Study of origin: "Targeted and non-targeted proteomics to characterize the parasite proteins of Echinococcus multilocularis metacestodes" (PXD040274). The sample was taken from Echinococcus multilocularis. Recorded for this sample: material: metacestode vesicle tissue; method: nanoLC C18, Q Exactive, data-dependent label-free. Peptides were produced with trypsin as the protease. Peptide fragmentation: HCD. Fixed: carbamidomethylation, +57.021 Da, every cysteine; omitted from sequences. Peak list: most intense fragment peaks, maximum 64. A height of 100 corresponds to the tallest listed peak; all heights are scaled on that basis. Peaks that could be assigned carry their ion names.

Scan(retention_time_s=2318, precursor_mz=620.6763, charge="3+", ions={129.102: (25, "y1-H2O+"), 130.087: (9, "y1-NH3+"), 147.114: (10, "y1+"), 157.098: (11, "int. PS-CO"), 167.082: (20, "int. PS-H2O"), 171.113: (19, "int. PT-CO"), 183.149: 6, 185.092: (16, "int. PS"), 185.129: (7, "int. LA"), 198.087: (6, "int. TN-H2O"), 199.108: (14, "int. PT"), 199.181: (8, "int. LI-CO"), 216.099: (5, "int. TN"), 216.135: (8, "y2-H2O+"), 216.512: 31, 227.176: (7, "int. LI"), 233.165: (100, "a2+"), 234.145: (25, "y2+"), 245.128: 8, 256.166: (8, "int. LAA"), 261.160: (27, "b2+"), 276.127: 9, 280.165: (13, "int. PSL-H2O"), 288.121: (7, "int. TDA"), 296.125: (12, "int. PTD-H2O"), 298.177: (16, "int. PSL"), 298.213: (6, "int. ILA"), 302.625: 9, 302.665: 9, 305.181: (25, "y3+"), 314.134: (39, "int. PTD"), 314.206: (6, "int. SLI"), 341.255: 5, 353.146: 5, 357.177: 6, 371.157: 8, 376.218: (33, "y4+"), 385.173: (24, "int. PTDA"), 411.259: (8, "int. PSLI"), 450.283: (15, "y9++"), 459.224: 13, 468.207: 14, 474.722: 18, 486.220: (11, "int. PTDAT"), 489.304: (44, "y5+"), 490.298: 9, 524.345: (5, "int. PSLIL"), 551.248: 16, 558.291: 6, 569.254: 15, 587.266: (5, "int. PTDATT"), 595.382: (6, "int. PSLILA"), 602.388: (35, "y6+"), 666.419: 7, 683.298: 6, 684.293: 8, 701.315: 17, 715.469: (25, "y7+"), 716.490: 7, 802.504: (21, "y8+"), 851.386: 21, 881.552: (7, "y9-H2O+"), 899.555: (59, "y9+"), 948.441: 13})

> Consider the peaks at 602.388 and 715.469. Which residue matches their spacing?
Subtraction gives 113.081, which matches the residue mass of leucine or isoleucine (L/I) (113.084).

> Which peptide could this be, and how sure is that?
FLPTDATTNPSLILAASK (confidence 0.99)

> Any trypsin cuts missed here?
None present.

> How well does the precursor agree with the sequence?
Compared with the calculated m/z (620.6753), the error amounts to +1.6 ppm.

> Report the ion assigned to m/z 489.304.
Peak at m/z 489.304, assigned y5+: the last 5 residues (LAASK), charge 1+.

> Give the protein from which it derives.
Transaldolase (EmuJ_000092800, A0A087VYA8), residues 29 to 46.